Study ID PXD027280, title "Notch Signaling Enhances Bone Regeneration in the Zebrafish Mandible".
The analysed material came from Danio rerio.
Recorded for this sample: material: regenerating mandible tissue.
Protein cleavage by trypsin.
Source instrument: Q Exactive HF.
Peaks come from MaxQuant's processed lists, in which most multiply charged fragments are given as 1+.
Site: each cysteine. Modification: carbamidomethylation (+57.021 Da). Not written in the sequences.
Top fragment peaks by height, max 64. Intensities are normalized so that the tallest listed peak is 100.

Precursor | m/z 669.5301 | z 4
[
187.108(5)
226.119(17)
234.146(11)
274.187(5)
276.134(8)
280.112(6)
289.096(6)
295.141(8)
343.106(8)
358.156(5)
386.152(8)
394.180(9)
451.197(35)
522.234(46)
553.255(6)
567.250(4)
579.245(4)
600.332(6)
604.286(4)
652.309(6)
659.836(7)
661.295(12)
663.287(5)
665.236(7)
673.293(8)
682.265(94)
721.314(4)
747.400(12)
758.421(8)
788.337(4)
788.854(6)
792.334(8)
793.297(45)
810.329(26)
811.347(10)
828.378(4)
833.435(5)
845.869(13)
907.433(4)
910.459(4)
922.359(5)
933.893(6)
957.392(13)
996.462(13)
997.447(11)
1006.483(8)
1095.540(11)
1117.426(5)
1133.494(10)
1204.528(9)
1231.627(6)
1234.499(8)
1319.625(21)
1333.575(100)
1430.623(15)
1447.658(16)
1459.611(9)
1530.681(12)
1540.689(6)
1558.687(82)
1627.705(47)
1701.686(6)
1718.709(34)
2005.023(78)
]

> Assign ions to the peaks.
b11 (1333.575), y6 (682.265), b13 (1558.687), y5 (522.234), y7-NH3 (793.297), y4 (451.197), b14 (1718.709), y7 (810.329), internal-PQ (226.119), b12 (1430.623), y8 (957.392), a13 (1530.681), y2 (234.146), b9 (1133.494), b10 (1204.528), y3 (394.180), internal-PQC (386.152), b7-H2O (792.334), b6 (673.293), internal-FQ (276.134), y6-NH3 (665.236), b14-NH3 (1701.686), b13-H2O (1540.689), internal-QC (289.096), y9 (1117.426), b2 (187.108), b9++ (567.250)

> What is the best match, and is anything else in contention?
VSYGEHHWHAEPQCFQCAGCSK [99%]

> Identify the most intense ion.
The ion observed at m/z 1333.575 is b11. It represents the first 11 residues (VSYGEHHWHAE), charge 1+.